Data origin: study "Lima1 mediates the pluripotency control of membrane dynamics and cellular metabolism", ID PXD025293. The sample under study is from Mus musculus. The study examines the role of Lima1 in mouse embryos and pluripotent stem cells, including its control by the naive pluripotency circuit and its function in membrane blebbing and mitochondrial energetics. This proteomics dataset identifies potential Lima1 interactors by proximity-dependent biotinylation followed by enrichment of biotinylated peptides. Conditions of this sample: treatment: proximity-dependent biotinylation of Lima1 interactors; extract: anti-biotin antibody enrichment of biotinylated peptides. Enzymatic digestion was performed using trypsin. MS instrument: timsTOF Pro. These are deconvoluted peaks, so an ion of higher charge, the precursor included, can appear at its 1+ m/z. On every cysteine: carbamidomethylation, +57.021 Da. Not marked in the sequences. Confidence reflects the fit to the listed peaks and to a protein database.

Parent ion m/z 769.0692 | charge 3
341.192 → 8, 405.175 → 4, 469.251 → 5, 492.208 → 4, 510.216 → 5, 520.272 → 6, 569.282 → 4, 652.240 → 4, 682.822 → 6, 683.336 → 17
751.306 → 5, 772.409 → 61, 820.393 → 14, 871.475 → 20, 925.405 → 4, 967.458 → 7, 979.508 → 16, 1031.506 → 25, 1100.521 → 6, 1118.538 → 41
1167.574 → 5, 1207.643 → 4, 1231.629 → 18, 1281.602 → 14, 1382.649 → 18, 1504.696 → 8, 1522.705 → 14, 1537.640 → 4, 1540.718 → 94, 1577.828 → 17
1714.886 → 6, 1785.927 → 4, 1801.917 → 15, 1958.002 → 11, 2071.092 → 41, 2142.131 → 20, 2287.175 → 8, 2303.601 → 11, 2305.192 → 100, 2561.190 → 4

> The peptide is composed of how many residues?
Peptide length = 21 residues.

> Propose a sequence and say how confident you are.
YAIGVSHPLSISIFHYGTSQK, probability 0.99

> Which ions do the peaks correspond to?
y5 (520.272), y6 (683.336), y7 (820.393), y8 (967.458), y10 (1167.574), y14 (1577.828), y15 (1714.886), y16 (1801.917), y18 (1958.002), y18²⁺ (979.508), y19 (2071.092), y20 (2142.131), b16 (1785.927), b12-H2O (1207.643), parent (2305.192)

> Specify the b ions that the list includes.
b16.

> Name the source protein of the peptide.
S-adenosylmethionine synthase isoform type-2 (Mat2a, Q3THS6), residues 320 to 340.

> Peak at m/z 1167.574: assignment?
Identity of m/z 1167.574: y10 - the last 10 residues (SIFHYGTSQK), charge 1+.

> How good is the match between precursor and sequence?
Using the theoretical m/z of 769.0707, one obtains an error of -1.9 ppm.